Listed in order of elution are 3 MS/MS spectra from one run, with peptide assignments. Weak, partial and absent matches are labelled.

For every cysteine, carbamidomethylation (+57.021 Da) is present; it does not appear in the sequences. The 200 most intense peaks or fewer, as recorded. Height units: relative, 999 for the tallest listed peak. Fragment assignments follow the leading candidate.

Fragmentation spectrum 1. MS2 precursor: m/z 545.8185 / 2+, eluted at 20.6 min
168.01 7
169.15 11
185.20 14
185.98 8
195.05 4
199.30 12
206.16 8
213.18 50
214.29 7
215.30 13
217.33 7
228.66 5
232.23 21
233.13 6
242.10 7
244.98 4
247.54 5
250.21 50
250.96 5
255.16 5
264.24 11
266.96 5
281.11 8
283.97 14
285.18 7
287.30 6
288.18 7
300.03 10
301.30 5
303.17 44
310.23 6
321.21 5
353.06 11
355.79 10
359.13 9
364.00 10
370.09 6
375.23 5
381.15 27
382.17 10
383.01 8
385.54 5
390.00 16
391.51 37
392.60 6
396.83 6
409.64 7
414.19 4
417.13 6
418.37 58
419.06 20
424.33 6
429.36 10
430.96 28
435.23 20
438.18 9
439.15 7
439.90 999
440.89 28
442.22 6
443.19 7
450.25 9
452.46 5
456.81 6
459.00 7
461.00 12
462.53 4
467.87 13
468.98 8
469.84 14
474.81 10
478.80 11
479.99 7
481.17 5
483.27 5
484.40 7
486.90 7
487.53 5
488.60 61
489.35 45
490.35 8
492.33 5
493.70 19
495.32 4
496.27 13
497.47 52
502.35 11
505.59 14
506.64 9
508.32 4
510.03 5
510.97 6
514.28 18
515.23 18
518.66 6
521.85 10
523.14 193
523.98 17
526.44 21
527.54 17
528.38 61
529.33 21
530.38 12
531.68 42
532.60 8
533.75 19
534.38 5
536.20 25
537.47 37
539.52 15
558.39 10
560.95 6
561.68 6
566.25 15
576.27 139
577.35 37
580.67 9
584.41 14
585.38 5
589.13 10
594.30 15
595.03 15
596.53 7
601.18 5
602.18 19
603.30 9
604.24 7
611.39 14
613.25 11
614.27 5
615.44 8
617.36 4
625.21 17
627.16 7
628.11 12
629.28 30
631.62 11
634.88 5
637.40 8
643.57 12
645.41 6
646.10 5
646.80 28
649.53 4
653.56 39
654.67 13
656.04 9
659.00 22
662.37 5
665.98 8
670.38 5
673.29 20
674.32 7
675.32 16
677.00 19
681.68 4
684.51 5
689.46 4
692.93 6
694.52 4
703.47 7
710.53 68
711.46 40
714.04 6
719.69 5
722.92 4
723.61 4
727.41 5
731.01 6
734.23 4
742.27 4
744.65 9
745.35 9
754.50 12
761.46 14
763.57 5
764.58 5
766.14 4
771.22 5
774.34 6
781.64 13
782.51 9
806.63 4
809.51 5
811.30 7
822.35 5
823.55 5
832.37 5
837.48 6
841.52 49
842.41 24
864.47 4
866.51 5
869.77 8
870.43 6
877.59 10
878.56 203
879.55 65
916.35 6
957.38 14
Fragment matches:
250.21,y2+
418.37,y4+
489.35,y5+
576.27,y6+
710.53,y7+
878.56,y9+
439.90,y9++
213.18,b2+
381.15,b4+
841.52,b9+
232.23,y2-H2O+
303.17,y3-H2O+
490.35,y5+ iso1
577.35,y6+ iso1
711.46,y7+ iso1
842.41,b9+ iso1
879.55,y9+ iso1
Candidates, best first:
1) PDPAK(+6.02)SAPAPK(+6.02): 99%
Chemical formula: C36[13C]12H79N13O15
Calculated monoisotopic mass: 1089.6221 Da
Residues the ladder does not order: P1-D2, P3-A4, P8-A9, P10-K11

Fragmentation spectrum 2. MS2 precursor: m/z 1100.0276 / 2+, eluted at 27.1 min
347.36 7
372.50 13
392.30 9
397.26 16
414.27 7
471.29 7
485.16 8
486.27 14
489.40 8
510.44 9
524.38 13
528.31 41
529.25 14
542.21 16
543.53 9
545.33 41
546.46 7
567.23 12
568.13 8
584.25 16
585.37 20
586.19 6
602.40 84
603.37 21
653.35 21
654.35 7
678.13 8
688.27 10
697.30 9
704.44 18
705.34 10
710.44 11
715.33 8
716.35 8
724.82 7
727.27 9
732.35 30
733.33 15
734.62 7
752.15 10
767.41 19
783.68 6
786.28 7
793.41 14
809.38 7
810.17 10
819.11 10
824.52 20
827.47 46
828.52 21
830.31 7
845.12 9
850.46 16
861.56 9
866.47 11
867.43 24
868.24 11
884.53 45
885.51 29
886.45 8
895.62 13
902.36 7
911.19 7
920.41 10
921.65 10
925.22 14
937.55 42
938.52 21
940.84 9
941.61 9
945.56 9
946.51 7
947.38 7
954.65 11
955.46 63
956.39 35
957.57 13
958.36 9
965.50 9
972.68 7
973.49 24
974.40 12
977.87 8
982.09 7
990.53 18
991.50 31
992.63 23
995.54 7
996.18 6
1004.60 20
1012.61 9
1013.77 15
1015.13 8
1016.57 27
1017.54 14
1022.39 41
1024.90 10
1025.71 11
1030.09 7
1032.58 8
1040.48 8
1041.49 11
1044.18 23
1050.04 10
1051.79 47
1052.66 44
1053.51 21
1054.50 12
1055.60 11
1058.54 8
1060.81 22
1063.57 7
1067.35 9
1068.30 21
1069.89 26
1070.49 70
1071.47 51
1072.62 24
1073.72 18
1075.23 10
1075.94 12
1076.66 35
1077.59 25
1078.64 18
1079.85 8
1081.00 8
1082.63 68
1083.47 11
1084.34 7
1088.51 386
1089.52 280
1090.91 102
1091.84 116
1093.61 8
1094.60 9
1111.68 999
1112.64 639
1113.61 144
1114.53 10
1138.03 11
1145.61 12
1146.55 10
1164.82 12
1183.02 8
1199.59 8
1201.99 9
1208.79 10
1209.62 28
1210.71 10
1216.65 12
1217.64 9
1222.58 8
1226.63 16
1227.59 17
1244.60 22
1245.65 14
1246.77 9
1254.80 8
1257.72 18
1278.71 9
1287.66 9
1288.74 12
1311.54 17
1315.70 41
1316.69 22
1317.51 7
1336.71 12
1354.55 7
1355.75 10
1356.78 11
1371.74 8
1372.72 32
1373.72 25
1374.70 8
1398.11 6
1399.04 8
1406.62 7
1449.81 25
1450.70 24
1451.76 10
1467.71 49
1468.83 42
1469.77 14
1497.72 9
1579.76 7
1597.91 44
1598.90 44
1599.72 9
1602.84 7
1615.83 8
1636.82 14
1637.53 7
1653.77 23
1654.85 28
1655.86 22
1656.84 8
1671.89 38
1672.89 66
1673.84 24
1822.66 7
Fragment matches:
545.33,y5+
602.40,y6+
1111.68,y12+
1467.71,y16+
1671.89,y18+
732.35,b8+
973.49,b11+
1088.51,b12+
1244.60,b14+
1315.70,b15+
1372.72,b16+
937.55,y10-H2O+
1209.62,y13-NH3+
1449.81,y16-H2O+
1653.77,y18-H2O+
1070.49,b12-H2O+
1090.91,precursor-H2O++
1091.84,precursor-NH3++
546.46,y5+ iso1
603.37,y6+ iso1
733.33,b8+ iso1
974.40,b11+ iso1
1089.52,b12+ iso1
1112.64,y12+ iso1
1210.71,y13-NH3+ iso1
1245.65,b14+ iso1
1316.69,b15+ iso1
1373.72,b16+ iso1
1468.83,y16+ iso1
Candidates, best first:
1) GGP(+15.99)GSRGFP(+15.99)GADGVAGPKGPSGER: 70%

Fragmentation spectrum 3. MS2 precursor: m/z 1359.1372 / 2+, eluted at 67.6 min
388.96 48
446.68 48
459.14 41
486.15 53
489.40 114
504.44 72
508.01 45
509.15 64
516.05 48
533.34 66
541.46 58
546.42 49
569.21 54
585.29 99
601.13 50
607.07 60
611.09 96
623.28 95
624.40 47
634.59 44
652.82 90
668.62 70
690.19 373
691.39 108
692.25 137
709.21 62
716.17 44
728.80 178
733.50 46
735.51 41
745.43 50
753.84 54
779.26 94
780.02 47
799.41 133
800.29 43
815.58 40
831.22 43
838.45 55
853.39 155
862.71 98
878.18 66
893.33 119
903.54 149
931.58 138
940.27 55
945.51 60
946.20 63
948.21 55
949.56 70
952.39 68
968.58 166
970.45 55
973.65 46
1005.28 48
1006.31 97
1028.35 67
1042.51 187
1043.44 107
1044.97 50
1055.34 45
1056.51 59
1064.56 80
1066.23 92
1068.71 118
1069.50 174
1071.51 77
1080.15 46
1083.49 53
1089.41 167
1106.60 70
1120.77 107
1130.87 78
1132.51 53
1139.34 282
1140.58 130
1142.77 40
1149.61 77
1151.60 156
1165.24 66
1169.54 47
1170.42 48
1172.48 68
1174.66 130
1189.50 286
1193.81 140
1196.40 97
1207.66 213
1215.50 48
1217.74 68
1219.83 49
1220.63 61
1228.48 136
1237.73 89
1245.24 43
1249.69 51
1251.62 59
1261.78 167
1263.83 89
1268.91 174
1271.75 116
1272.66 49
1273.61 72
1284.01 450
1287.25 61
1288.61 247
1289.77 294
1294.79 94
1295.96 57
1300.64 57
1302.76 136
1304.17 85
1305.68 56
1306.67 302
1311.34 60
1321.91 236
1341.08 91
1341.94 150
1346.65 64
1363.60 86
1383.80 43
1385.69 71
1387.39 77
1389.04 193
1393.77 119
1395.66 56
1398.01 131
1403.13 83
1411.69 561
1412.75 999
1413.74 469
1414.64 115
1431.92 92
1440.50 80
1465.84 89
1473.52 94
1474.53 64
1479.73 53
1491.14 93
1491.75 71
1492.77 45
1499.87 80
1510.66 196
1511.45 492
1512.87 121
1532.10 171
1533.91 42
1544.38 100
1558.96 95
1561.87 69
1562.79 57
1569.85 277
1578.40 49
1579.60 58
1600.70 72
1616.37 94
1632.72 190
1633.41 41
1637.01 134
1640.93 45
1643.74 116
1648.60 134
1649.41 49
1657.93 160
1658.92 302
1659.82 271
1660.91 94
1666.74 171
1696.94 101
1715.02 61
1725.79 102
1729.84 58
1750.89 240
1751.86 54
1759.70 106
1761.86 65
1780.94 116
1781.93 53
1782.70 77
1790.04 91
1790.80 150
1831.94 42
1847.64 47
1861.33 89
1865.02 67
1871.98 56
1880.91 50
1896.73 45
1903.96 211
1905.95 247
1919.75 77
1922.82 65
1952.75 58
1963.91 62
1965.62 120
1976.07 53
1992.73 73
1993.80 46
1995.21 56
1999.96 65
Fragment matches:
504.44,y4+
690.19,y6+
853.39,y7+
1068.71,y9+
1139.34,y10+
1411.69,y13+
1510.66,y14+
1657.93,y15+
1903.96,y17+
1207.66,b10+
1306.67,b11+
1363.60,b12+
1750.89,b16+
1865.02,b17+
949.56,y8-H2O+
1249.69,y11-H2O+
1042.51,b9-H2O+
1189.50,b10-H2O+
1288.61,b11-H2O+
1289.77,b11-NH3+
1346.65,b12-NH3+
1632.72,b15-NH3+
691.39,y6+ iso1
1751.86,b16+ iso1
Candidates, best first:
1) AEILSNWN(+0.98)MFVGSQATNYGEDLTR: 65%
2) AEILSN(+0.98)WNMFVGSQATNYGEDLTR: 15%
The fragments leave the site open.

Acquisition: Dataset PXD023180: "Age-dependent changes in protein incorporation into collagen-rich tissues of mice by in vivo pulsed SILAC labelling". The sample under study is from Mus musculus. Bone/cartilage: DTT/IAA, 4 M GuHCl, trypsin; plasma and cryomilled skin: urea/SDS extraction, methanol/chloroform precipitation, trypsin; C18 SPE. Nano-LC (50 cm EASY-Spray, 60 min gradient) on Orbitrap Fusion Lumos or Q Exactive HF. Experimental condition: treatment: pulsed SILAC heavy lysine diet. For digestion, trypsin was used. Note that fragmentation was by CID. MS2 resolution: low (0.5 m/z tolerance).